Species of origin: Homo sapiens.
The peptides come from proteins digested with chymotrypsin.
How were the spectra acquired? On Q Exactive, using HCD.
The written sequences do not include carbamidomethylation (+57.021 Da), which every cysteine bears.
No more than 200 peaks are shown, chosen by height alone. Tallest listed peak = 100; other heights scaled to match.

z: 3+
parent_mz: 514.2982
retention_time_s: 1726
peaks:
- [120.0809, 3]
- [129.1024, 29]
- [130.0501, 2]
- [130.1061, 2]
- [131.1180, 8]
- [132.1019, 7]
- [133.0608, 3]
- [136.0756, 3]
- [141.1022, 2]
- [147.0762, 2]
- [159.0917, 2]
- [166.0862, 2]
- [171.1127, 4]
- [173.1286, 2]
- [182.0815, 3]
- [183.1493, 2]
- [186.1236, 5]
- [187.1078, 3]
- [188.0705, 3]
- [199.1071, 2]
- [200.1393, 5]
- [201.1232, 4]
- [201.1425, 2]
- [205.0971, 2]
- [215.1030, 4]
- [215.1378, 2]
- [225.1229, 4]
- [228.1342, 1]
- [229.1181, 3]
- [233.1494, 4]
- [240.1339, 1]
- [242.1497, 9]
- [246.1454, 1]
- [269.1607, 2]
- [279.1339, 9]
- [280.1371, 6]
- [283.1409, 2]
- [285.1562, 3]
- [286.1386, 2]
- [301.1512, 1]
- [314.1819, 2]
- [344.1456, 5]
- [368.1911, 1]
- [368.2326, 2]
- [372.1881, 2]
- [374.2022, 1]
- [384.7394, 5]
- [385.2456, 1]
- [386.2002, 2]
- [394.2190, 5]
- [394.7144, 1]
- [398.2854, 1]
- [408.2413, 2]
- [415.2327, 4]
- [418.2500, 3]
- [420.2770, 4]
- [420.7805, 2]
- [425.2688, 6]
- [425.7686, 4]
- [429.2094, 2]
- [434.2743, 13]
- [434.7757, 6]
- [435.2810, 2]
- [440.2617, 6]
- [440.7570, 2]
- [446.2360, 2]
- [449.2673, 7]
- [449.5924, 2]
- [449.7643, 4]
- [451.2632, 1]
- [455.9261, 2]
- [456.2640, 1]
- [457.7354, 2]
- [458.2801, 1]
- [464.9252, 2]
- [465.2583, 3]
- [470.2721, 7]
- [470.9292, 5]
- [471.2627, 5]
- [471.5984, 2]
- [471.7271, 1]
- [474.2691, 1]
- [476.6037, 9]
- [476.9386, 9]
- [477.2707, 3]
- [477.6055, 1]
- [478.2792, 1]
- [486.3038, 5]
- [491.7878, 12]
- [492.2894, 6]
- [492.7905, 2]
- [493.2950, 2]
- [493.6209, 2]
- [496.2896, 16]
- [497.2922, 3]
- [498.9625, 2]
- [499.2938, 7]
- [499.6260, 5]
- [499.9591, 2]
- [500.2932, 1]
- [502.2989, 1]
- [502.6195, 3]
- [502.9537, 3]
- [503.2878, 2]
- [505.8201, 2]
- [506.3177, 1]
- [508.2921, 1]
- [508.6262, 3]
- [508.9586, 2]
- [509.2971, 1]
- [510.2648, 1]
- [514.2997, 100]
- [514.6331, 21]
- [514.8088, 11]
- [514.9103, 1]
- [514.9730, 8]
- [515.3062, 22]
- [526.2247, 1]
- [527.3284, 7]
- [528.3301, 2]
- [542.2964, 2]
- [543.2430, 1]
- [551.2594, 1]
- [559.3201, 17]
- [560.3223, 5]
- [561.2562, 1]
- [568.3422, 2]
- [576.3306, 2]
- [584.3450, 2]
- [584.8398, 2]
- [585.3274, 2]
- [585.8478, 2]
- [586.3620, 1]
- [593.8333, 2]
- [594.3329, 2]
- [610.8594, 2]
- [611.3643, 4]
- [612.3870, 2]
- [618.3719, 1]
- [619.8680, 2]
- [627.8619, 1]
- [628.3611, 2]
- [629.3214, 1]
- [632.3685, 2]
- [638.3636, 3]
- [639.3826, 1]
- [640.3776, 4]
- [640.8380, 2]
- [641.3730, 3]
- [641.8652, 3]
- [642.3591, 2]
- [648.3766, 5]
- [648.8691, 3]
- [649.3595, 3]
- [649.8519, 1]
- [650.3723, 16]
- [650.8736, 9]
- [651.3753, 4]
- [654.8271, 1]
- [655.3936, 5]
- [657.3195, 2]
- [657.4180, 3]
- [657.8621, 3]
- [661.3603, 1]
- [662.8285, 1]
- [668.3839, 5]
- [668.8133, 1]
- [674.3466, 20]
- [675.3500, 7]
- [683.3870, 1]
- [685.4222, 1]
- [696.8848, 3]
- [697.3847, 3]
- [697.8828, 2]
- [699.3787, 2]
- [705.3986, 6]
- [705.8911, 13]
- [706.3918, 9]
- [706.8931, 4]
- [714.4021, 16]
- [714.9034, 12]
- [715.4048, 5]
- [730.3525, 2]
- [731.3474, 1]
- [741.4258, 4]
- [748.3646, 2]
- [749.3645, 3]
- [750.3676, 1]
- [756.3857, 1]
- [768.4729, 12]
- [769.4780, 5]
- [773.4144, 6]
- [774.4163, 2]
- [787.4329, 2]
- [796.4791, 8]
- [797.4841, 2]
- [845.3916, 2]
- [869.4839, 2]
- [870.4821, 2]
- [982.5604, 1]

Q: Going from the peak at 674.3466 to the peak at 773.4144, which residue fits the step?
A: The gap amounts to 99.0678; the matching residue is valine (V) at residue mass 99.0684.

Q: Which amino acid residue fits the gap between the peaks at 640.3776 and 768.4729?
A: The gap comes to 128.0953. The residue that fits is lysine (K), residue mass 128.0950.

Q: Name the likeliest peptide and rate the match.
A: LQERIKVN(+0.98)GKAGNL - near certain, 99%

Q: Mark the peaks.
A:
y1	132.1019
y2	246.1454
y4	374.2022
y5	502.2989
y6	559.3201
y7	674.3466
y8	773.4144
y9++	451.2632
y11++	585.8478
y12++	650.3723
y13++	714.4021
y13+++	476.6037
b2	242.1497
b5	640.3776
b6	768.4729
b6++	384.7394
b7++	434.2743
b8	982.5604
b8++	491.7878
b10++	584.3450
b11++	619.8680
b12++	648.3766
b13++	705.3986
y2-H2O	228.1342
y2-NH3	229.1181
y3-H2O	285.1562
y3-NH3	286.1386
y6-NH3	542.2964
y7-NH3	657.3195
y8-NH3	756.3857
y12-H2O++	641.3730
y12-NH3++	641.8652
y13-NH3++	705.8911
b2-NH3	225.1229
b4-NH3	510.2648
b7-H2O++	425.2688
b11-H2O++	610.8594
b13-NH3++	696.8848
a5	612.3870
p-H2O+++	508.2921
p-NH3+++	508.6262
p+++	514.2997
internal-GK	186.1236
internal-VN(+0.98)-CO	187.1078
internal-KA	200.1393
internal-VN(+0.98)	215.1030
internal-N(+0.98)GK	301.1512
internal-GKAG	314.1819
internal-N(+0.98)GKA	372.1881
internal-RIK	398.2854
internal-ERIK	527.3284
b7-H2O++ isotope	425.7686
b7++ isotope	434.7757
b7++ 2nd isotope	435.2810
y13+++ isotope	476.9386
y13+++ 2nd isotope	477.2707
y13+++ 3rd isotope	477.6055
b8++ isotope	492.2894
b8++ 2nd isotope	492.7905
b8++ 3rd isotope	493.2950
p-NH3+++ isotope	508.9586
p-NH3+++ 2nd isotope	509.2971
p+++ isotope	514.6331
internal-ERIK isotope	528.3301
y6 isotope	560.3223
y12++ isotope	650.8736
y12++ 2nd isotope	651.3753
y7 isotope	675.3500
b13-NH3++ isotope	697.3847
b13-NH3++ 2nd isotope	697.8828
y13-NH3++ isotope	706.3918
y13-NH3++ 2nd isotope	706.8931
y13++ isotope	714.9034
y13++ 2nd isotope	715.4048
b6 isotope	769.4780
y8 isotope	774.4163